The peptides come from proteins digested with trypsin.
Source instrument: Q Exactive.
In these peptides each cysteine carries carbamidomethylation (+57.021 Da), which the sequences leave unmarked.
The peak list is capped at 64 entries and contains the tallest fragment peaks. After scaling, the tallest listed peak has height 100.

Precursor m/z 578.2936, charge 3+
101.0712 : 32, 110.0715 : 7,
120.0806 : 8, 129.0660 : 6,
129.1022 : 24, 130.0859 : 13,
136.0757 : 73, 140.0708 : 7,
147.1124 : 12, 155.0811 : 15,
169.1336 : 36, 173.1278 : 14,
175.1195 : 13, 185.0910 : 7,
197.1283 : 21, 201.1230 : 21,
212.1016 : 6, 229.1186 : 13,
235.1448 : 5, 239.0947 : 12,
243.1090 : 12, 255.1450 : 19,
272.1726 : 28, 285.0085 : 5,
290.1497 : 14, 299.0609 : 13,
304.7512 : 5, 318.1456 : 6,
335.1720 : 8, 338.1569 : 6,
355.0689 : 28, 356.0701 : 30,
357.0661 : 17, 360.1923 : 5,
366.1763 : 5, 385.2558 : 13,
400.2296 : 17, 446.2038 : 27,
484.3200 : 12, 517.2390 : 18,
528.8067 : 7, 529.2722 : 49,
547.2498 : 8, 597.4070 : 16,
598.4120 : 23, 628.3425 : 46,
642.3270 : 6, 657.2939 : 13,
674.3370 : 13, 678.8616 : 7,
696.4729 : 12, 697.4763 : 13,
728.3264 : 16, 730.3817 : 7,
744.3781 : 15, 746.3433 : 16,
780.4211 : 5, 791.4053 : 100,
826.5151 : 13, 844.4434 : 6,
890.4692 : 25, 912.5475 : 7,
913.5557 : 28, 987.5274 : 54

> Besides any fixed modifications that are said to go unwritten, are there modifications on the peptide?
No, none.

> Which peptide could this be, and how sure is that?
QTPGYQAPVYVEQPR
Confidence: confident, 99%
Runners-up: -

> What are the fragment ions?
{"a(1)": 101.0712, "imm(Y)": 136.0757, "internal-PG": 155.0811, "internal-PV-CO": 169.1336, "y(1)": 175.1195, "internal-PV": 197.1283, "internal-VE-CO": 201.1230, "b(2)-H2O": 212.1016, "internal-VE": 229.1186, "y(2)-NH3": 255.1450, "y(2)": 272.1726, "internal-PGY": 318.1456, "internal-PVY": 360.1923, "b(4)-H2O": 366.1763, "y(3)": 400.2296, "internal-PGYQ": 446.2038, "internal-PGYQA": 517.2390, "y(4)": 529.2722, "b(5)": 547.2498, "y(5)": 628.3425, "b(6)-H2O": 657.2939, "b(7)-H2O": 728.3264, "b(7)": 746.3433, "y(6)": 791.4053, "y(7)": 890.4692, "y(8)": 987.5274}

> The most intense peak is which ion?
The peak at m/z 791.4053 belongs to y(6), i.e. the last 6 residues (YVEQPR), charge 1+.

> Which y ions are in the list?
y1, y2, y3, y4, y5, y6, y7 and y8.

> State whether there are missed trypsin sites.
Missed sites: 0.

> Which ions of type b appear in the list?
b5 and b7.